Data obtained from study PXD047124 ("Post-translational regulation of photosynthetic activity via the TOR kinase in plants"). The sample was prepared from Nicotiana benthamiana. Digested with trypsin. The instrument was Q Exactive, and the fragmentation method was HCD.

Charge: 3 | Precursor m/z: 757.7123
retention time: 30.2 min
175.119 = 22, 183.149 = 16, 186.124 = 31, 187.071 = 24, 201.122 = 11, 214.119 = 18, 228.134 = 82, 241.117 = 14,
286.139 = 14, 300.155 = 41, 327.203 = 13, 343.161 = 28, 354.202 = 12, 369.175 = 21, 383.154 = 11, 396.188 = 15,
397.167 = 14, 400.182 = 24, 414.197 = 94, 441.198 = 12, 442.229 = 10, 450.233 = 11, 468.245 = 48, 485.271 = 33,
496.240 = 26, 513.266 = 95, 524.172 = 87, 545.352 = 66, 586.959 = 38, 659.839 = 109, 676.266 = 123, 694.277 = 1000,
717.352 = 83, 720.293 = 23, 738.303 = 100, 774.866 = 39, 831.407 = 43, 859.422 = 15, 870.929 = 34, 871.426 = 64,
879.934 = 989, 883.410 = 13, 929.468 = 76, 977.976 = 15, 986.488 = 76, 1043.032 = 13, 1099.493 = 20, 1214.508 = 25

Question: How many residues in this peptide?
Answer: It contains 20 residues.

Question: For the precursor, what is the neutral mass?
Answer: With 1.00728 as the proton mass, (m/z − 1.00728) × 3 = 2270.115 Da.

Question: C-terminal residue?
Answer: Arginine, R.

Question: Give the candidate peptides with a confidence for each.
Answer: ADLNVPLDDSQNITDDTRIR
Conf.: 99%

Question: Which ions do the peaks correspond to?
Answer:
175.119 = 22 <y1>, 183.149 = 16 <unknown>, 186.124 = 31 <internal-NV-CO>, 187.071 = 24 <b2>, 201.122 = 11 <unknown>, 214.119 = 18 <internal-NV>, 228.134 = 82 <internal-LN>, 241.117 = 14 <unknown>,
286.139 = 14 <unknown>, 300.155 = 41 <b3>, 327.203 = 13 <internal-LNV>, 343.161 = 28 <internal-DLN>, 354.202 = 12 <unknown>, 369.175 = 21 <unknown>, 383.154 = 11 <unknown>, 396.188 = 15 <b4-H2O>,
397.167 = 14 <b4-NH3>, 400.182 = 24 <unknown>, 414.197 = 94 <b4>, 441.198 = 12 <internal-PLDD>, 442.229 = 10 <internal-DLNV>, 450.233 = 11 <unknown>, 468.245 = 48 <unknown>, 485.271 = 33 <a5>,
496.240 = 26 <b5-NH3>, 513.266 = 95 <b5>, 524.172 = 87 <unknown>, 545.352 = 66 <y4>, 586.959 = 38 <unknown>, 659.839 = 109 <y11^2>, 676.266 = 123 <unknown>, 694.277 = 1000 <unknown>,
717.352 = 83 <y12^2>, 720.293 = 23 <unknown>, 738.303 = 100 <unknown>, 774.866 = 39 <y13^2>, 831.407 = 43 <y14^2>, 859.422 = 15 <y7-NH3>, 870.929 = 34 <y15-H2O^2>, 871.426 = 64 <y15-NH3^2>,
879.934 = 989 <y15^2>, 883.410 = 13 <unknown>, 929.468 = 76 <y16^2>, 977.976 = 15 <y17-NH3^2>, 986.488 = 76 <y17^2>, 1043.032 = 13 <y18^2>, 1099.493 = 20 <unknown>, 1214.508 = 25 <unknown>

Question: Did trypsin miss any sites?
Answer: 1, after R18.

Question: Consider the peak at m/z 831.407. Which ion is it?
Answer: m/z 831.407 represents y14^2, namely the last 14 residues (LDDSQNITDDTRIR), charge 2+.

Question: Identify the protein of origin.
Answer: Phosphoglycerate kinase (LOC107798205, A0A1S4AIZ0, Nicotiana tabacum), residues 98 to 117.

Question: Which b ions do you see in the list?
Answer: b2, b3, b4 and b5.